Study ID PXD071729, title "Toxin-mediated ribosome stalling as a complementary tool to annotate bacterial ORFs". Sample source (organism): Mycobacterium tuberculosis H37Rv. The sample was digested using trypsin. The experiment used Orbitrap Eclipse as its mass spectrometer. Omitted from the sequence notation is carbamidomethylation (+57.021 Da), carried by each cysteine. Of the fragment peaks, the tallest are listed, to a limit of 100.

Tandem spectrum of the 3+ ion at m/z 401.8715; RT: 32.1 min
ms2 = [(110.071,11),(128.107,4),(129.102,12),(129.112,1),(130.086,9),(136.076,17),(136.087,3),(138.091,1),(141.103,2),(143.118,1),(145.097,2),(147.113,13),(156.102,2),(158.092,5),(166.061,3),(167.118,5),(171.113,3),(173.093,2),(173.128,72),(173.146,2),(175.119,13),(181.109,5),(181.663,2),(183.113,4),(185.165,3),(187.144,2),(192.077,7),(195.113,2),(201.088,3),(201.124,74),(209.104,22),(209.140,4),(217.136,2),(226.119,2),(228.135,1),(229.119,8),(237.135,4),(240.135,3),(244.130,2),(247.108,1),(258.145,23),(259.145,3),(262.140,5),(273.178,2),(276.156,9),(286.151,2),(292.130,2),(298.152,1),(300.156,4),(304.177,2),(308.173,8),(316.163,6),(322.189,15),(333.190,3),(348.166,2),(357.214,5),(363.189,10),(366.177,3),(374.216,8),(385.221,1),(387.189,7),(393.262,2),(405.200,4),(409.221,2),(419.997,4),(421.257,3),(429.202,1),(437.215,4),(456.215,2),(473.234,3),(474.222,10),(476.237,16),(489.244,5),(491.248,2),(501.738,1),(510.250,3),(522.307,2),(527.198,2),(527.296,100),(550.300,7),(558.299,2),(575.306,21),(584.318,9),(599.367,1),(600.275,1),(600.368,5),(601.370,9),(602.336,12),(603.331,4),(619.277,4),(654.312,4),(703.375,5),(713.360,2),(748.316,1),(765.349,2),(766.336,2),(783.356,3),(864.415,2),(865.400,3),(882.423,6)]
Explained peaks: imm Y at 136.08 | b3 at 322.19 | y1 at 147.11 | y1-18 at 129.10 | imm H at 110.07 | y3 at 363.19 | y4-17 at 474.22 | y1-17 at 130.09 | b5 at 550.30 | y7 at 882.42 | y2 at 262.14 | b2-18 at 167.12 | y5 at 654.31 | b4 at 421.26 | y6 at 783.36 | y8(2+) at 510.25 | y4-18 at 473.23 | y7-17 at 865.40 | b6 at 713.36 | y6-18 at 765.35 | y7-18 at 864.42 | a4 at 393.26 | a5 at 522.31 | y4 at 491.25 | b3-18 at 304.18 | y2-18 at 244.13 | y3-18(2+) at 173.09
Ranking:
#1 IAHVEYQTDK (99%)
Chemical formula: C53H82N14O18 | Monoisotopic mass: 1202.5932 Da | Precursor error: -0.4 ppm | Intensity explained: 22% | Bond coverage: 8 of 9 | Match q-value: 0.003 | Neutral mass: 1202.593 Da | Peptide ends: one end was not made by the enzyme | Order taken from the database: I1-A2